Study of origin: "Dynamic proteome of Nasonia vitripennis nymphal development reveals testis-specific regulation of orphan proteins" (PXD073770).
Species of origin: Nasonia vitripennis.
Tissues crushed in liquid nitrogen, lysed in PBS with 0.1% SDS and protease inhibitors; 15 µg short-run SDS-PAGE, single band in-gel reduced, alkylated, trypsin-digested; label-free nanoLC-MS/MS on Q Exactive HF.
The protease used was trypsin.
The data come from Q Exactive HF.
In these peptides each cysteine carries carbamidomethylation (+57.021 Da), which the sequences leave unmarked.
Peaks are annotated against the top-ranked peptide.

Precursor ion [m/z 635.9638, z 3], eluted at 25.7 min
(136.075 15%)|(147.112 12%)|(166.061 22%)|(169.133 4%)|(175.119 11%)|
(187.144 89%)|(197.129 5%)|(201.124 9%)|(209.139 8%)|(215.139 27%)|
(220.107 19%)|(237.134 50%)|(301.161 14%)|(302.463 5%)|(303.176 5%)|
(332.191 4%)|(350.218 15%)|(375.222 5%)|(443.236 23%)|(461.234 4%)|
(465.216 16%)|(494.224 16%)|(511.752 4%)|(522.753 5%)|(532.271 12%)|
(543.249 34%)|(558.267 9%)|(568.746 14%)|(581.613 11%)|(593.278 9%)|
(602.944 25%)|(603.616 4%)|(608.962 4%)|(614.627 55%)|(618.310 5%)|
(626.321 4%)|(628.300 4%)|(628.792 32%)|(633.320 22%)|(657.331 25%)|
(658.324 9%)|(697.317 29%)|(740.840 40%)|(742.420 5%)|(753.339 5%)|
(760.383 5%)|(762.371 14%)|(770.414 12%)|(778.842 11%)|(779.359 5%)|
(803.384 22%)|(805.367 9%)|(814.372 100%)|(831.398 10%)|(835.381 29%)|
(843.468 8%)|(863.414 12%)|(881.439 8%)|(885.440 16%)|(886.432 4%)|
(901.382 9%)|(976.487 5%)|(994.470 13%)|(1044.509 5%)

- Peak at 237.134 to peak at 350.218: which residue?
  Taking the difference yields 113.084, in agreement with leucine or isoleucine (L/I), residue mass 113.084.

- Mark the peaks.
  175.119 [y1 +R] | 443.236 [y4 +GNP] | 558.267 [y5 +D] | 657.331 [y6 +V] | 770.414 [y7 +I] | 885.440 [y8 +D] | 511.752 [y9^2 +H] | 778.842 [y14^2] | 835.381 [y15^2 +L] | 602.944 [y16^3 +H] | 237.134 [b2 +VH] | 350.218 [b3 +L] | 568.746 [b10^2] | 803.384 [y15-64^2] | 209.139 [a2]

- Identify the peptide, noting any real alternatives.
  VHLENM[Oxidation]GSHDIVDGNPR
ID confidence: strong